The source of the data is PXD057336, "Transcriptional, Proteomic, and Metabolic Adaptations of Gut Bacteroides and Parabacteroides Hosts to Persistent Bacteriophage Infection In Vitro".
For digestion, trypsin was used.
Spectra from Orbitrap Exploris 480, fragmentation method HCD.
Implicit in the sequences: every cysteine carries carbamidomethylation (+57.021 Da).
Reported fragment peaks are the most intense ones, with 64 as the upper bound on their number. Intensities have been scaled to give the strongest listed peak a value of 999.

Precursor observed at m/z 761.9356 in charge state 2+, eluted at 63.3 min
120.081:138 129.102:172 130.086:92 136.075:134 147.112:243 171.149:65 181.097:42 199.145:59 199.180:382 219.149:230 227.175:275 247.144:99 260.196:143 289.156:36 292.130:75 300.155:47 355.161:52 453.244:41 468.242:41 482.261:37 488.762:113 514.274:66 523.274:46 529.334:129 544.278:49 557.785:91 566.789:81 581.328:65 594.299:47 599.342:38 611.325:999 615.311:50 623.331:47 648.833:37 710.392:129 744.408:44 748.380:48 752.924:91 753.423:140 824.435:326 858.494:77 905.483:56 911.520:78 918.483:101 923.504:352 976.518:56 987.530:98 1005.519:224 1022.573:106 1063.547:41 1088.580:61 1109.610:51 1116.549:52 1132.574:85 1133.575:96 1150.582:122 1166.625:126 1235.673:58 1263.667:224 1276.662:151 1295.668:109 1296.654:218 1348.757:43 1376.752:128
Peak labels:
- 147.11: y1
- 260.20: y2
- 905.48: b8
- 453.24: b8 2+
- 976.52: b9
- 488.76: b9 2+
- 1063.55: b10
- 1150.58: b11
- 1263.67: b12
- 1376.75: b13
- 129.10: y1-H2O
- 130.09: y1-NH3
- 529.33: y5-H2O
- 523.27: b10-H2O 2+
- 1132.57: b11-H2O
- 566.79: b11-H2O 2+
- 623.33: b12-H2O 2+
- 1235.67: a12
- 1348.76: a13
- 752.92: parent-H2O 2+
- 753.42: parent-NH3 2+
- 120.08: imm. F
- 1133.58: b11-H2O isotope
Candidate sequences:
- RVSIFSSQASSLIK: 90%
Modified residues: none
Formula: C67H115N19O21
Monoisotopic mass: 1521.8515 Da
Precursor mass error: +3.4 ppm
Intensity explained: 31%
Cleavages seen: 6 of 13
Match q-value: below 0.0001
Residues the ladder does not order: R1-Q8
Looks chimeric with: LLEGSVVNVPPQGGR [z=2] - b2 227.18, y5 514.27, b6 599.34, y6 611.33, y7 710.39, y8 824.44, b9 911.52, y9 923.50, y10 1022.57, y11 1109.61, y12 1166.63, y13 1295.67